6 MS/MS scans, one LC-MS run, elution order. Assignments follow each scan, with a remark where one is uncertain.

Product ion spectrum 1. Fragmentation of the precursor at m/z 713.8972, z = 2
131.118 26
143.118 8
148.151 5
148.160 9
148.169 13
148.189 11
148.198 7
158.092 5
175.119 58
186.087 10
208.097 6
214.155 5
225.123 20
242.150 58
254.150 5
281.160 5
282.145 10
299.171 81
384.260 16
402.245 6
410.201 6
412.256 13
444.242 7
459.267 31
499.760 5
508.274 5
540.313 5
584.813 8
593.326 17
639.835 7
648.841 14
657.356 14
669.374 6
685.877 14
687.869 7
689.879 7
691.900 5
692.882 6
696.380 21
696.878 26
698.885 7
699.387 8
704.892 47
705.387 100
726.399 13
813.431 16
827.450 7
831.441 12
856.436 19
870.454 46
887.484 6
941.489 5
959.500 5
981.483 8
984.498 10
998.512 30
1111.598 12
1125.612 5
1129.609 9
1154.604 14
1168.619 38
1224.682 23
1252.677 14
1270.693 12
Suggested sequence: LQGLQGSGGR[+14.0157]GGGLR
Certainty: very likely, 85%
Peak labels:
131.118 26 none
143.118 8 none
148.151 5 none
148.160 9 none
148.169 13 none
148.189 11 none
148.198 7 none
158.092 5 y1-NH3
175.119 58 y1
186.087 10 int QG
208.097 6 none
214.155 5 a2
225.123 20 b2-NH3
242.150 58 b2
254.150 5 none
281.160 5 b3-H2O
282.145 10 b3-NH3
299.171 81 b3
384.260 16 a4
402.245 6 y4
410.201 6 none
412.256 13 b4
444.242 7 y10++
459.267 31 y5
499.760 5 y11-NH3++
508.274 5 y11++
540.313 5 b5
584.813 8 y13-NH3++
593.326 17 y13++
639.835 7 none
648.841 14 y14-NH3++
657.356 14 y14++
669.374 6 y7-NH3
685.877 14 none
687.869 7 none
689.879 7 none
691.900 5 none
692.882 6 none
696.380 21 none
696.878 26 none
698.885 7 none
699.387 8 none
704.892 47 parent-H2O++
705.387 100 parent-NH3++
726.399 13 y8-NH3
813.431 16 y9-NH3
827.450 7 none
831.441 12 none
856.436 19 none
870.454 46 y10-NH3
887.484 6 y10
941.489 5 none
959.500 5 none
981.483 8 none
984.498 10 none
998.512 30 y11-NH3
1111.598 12 y12-NH3
1125.612 5 none
1129.609 9 none
1154.604 14 none
1168.619 38 y13-NH3
1224.682 23 a14
1252.677 14 b14
1270.693 12 none

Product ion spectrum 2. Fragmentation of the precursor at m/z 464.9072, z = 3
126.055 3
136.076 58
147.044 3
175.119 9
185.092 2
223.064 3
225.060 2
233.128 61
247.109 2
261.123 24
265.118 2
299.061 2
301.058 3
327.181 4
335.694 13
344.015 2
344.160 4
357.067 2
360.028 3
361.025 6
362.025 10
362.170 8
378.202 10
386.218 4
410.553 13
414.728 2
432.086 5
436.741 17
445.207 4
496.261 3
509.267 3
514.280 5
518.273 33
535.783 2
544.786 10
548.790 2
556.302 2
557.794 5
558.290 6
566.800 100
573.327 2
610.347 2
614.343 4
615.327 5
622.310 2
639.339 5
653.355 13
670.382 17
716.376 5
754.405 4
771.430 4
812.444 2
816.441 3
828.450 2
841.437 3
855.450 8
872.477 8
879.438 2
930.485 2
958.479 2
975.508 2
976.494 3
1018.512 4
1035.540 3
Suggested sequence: YPPYTTPPR[+14.0157]MR
Certainty: very likely, 85%
Peak labels:
126.055 3 none
136.076 58 immonium Y
147.044 3 none
175.119 9 y1
185.092 2 none
223.064 3 none
225.060 2 none
233.128 61 a2
247.109 2 int YT-H2O
261.123 24 b2
265.118 2 int YT
299.061 2 none
301.058 3 none
327.181 4 y5-NH3++
335.694 13 y5++
344.015 2 none
344.160 4 int PYT-H2O
357.067 2 none
360.028 3 none
361.025 6 none
362.025 10 none
362.170 8 int PYT
378.202 10 y9+++
386.218 4 y6++
410.553 13 y10+++
414.728 2 none
432.086 5 none
436.741 17 y7++
445.207 4 none
496.261 3 none
509.267 3 y8-H2O++
514.280 5 none
518.273 33 y8++
535.783 2 none
544.786 10 none
548.790 2 none
556.302 2 y4-NH3
557.794 5 y9-H2O++
558.290 6 y9-NH3++
566.800 100 y9++
573.327 2 y4
610.347 2 none
614.343 4 none
615.327 5 y10++
622.310 2 none
639.339 5 none
653.355 13 y5-NH3
670.382 17 y5
716.376 5 none
754.405 4 y6-NH3
771.430 4 y6
812.444 2 none
816.441 3 none
828.450 2 none
841.437 3 none
855.450 8 y7-NH3
872.477 8 y7
879.438 2 none
930.485 2 none
958.479 2 none
975.508 2 none
976.494 3 none
1018.512 4 y8-NH3
1035.540 3 y8

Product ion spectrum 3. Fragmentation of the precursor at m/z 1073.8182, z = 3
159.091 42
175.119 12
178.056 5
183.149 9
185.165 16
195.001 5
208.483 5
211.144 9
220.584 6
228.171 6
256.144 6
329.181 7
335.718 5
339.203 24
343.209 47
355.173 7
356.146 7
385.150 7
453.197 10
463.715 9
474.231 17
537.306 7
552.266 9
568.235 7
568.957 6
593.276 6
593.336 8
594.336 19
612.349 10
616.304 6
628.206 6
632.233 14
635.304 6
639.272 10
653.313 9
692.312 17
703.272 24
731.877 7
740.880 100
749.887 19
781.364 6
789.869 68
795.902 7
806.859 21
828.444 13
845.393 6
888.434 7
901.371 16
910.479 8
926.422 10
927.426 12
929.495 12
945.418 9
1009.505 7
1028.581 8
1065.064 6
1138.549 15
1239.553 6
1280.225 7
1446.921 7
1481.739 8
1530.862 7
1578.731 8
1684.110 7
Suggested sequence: ESWPGM[+15.9949]GSGEAPTPLQPPEEVTPHPAT[+79.9663]PAR
Certainty: likely, 65%
Alternative assignments: ESWP[+15.9949]GMGSGEAPTPLQPPEEVTPHPAT[+79.9663]PAR [long shot, 20%]
The peaks do not settle the modification site.
Peak labels (best match):
159.091 42 immonium W
175.119 12 y1
178.056 5 none
183.149 9 int PL-CO
185.165 16 none
195.001 5 none
208.483 5 none
211.144 9 int PL
220.584 6 none
228.171 6 none
256.144 6 none
329.181 7 none
335.718 5 none
339.203 24 int PLQ
343.209 47 y3
355.173 7 none
356.146 7 int PEE
385.150 7 b3-H2O
453.197 10 int PPEE
463.715 9 y8++
474.231 17 none
537.306 7 int PTPLQ
552.266 9 int PPEEV
568.235 7 none
568.957 6 none
593.276 6 none
593.336 8 none
594.336 19 y6-H3PO4
612.349 10 none
616.304 6 none
628.206 6 none
632.233 14 none
635.304 6 none
639.272 10 none
653.313 9 int PPEEVT
692.312 17 y6
703.272 24 none
731.877 7 none
740.880 100 y14-H3PO4++
749.887 19 none
781.364 6 y14-NH3++
789.869 68 y14++
795.902 7 none
806.859 21 none
828.444 13 y8-H3PO4
845.393 6 y15-NH3++
888.434 7 none
901.371 16 none
910.479 8 none
926.422 10 y8
927.426 12 y8 isotope
929.495 12 y9-H3PO4
945.418 9 none
1009.505 7 none
1028.581 8 none
1065.064 6 none
1138.549 15 none
1239.553 6 none
1280.225 7 none
1446.921 7 none
1481.739 8 none
1530.862 7 none
1578.731 8 y14
1684.110 7 none

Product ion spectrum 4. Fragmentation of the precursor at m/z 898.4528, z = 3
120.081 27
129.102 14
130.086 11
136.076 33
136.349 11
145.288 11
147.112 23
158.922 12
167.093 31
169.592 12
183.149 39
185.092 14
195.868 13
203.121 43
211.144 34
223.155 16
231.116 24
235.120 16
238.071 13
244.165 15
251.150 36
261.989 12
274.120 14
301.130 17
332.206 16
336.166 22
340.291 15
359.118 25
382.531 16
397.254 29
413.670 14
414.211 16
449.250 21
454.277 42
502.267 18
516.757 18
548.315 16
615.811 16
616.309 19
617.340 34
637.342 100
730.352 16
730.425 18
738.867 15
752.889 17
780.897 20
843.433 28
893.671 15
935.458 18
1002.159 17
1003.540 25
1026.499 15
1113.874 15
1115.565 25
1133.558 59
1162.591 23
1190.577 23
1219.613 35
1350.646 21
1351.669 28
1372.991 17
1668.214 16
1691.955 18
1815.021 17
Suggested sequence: TPHLVNLNEDPLMSEC[+57.0215]LLYH[+57.0215]IK
Certainty: likely, 70%
Peak labels:
120.081 27 none
129.102 14 y1-H2O
130.086 11 y1-NH3
136.076 33 immonium Y
136.349 11 none
145.288 11 none
147.112 23 y1
158.922 12 none
167.093 31 none
169.592 12 none
183.149 39 none
185.092 14 none
195.868 13 none
203.121 43 none
211.144 34 none
223.155 16 none
231.116 24 none
235.120 16 none
238.071 13 none
244.165 15 none
251.150 36 none
261.989 12 none
274.120 14 none
301.130 17 none
332.206 16 none
336.166 22 b3
340.291 15 none
359.118 25 int NED
382.531 16 none
397.254 29 none
413.670 14 none
414.211 16 none
449.250 21 b4
454.277 42 y3
502.267 18 y7++
516.757 18 none
548.315 16 b5
615.811 16 b11++
616.309 19 b11++ isotope
617.340 34 y4
637.342 100 none
730.352 16 none
730.425 18 y5
738.867 15 none
752.889 17 none
780.897 20 y12++
843.433 28 none
893.671 15 none
935.458 18 none
1002.159 17 none
1003.540 25 y7
1026.499 15 none
1113.874 15 none
1115.565 25 none
1133.558 59 b10
1162.591 23 none
1190.577 23 none
1219.613 35 y9
1350.646 21 y10
1351.669 28 none
1372.991 17 none
1668.214 16 none
1691.955 18 none
1815.021 17 none

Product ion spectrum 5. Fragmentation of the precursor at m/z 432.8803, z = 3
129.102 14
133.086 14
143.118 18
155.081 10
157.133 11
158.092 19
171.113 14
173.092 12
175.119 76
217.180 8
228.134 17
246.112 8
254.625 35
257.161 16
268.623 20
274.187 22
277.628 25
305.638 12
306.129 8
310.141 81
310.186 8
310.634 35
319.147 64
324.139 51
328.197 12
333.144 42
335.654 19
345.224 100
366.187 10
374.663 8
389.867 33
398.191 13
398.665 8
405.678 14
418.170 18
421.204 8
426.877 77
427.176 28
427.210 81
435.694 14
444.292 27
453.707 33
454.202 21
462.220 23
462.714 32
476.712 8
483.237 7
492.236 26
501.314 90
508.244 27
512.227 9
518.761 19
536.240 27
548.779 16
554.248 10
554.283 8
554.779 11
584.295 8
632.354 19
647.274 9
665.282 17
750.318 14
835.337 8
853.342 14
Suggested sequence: EALLAEMGVAVR and a calcium ion in place of two protons (+37.947 Da), position not fixed by the fragments
Certainty: very likely, 90%
Peak labels:
129.102 14 none
133.086 14 none
143.118 18 int VA-CO
155.081 10 none
157.133 11 none
158.092 19 y1-NH3
171.113 14 int VA
173.092 12 a2
175.119 76 y1
217.180 8 none
228.134 17 int GVA
246.112 8 none
254.625 35 none
257.161 16 y2-NH3
268.623 20 none
274.187 22 y2
277.628 25 none
305.638 12 none
306.129 8 none
310.141 81 none
310.186 8 none
310.634 35 none
319.147 64 none
324.139 51 none
328.197 12 y3-NH3
333.144 42 none
335.654 19 none
345.224 100 y3
366.187 10 y10+++
374.663 8 none
389.867 33 y11+++
398.191 13 none
398.665 8 none
405.678 14 none
418.170 18 none
421.204 8 none
426.877 77 parent-H2O+++
427.176 28 none
427.210 81 parent-NH3+++
435.694 14 y8++
444.292 27 y4
453.707 33 none
454.202 21 none
462.220 23 none
462.714 32 none
476.712 8 none
483.237 7 none
492.236 26 y9++
501.314 90 y5
508.244 27 none
512.227 9 none
518.761 19 none
536.240 27 none
548.779 16 y10++
554.248 10 none
554.283 8 none
554.779 11 none
584.295 8 y11++
632.354 19 y6
647.274 9 b6-H2O
665.282 17 b6
750.318 14 none
835.337 8 b8-H2O
853.342 14 b8

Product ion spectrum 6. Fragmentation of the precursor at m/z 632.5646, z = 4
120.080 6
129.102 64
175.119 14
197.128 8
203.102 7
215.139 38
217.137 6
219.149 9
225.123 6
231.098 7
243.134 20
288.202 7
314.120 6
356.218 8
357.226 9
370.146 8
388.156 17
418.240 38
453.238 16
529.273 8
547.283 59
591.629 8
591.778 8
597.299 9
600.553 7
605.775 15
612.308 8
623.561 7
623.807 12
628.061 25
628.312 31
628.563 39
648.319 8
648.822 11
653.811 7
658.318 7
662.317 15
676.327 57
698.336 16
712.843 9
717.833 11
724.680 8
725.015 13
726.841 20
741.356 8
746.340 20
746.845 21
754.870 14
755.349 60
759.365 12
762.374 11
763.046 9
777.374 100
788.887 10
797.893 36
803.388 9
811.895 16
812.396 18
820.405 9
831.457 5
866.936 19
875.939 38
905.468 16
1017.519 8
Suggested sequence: ELLMAQGLSASALEGLKTEEGSVR, carrying a calcium ion in place of two protons (+37.947 Da) at an undetermined site
Certainty: toss-up, 40%
Peak labels:
120.080 6 none
129.102 64 none
175.119 14 y1
197.128 8 none
203.102 7 int TE-CO
215.139 38 a2
217.137 6 none
219.149 9 none
225.123 6 b2-H2O
231.098 7 int TE
243.134 20 b2
288.202 7 none
314.120 6 none
356.218 8 b3
357.226 9 none
370.146 8 none
388.156 17 none
418.240 38 y4
453.238 16 y8++
529.273 8 y5-H2O
547.283 59 y5
591.629 8 none
591.778 8 none
597.299 9 none
600.553 7 none
605.775 15 none
612.308 8 none
623.561 7 none
623.807 12 none
628.061 25 parent-H2O++++
628.312 31 parent-NH3++++
628.563 39 parent-NH3++++ isotope
648.319 8 none
648.822 11 none
653.811 7 none
658.318 7 y6-H2O
662.317 15 none
676.327 57 y6
698.336 16 none
712.843 9 none
717.833 11 none
724.680 8 y21+++
725.015 13 y21+++ isotope
726.841 20 none
741.356 8 none
746.340 20 none
746.845 21 none
754.870 14 none
755.349 60 none
759.365 12 y7-H2O
762.374 11 y22+++
763.046 9 none
777.374 100 y7
788.887 10 none
797.893 36 none
803.388 9 none
811.895 16 none
812.396 18 none
820.405 9 none
831.457 5 none
866.936 19 b17-H2O++
875.939 38 b17++
905.468 16 y8
1017.519 8 none

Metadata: The biological material was derived from Homo sapiens. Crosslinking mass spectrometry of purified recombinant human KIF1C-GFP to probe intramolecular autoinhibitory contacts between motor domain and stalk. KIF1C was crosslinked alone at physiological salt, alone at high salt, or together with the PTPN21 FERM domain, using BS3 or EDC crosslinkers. Recorded for this sample: material: purified recombinant KIF1C-GFP with PTPN21 FERM domain; treatment: PTPN21 FERM domain; salt: 150 mM NaCl. Enzymatic digestion was performed using trypsin. Mass spectrometer: Orbitrap Fusion.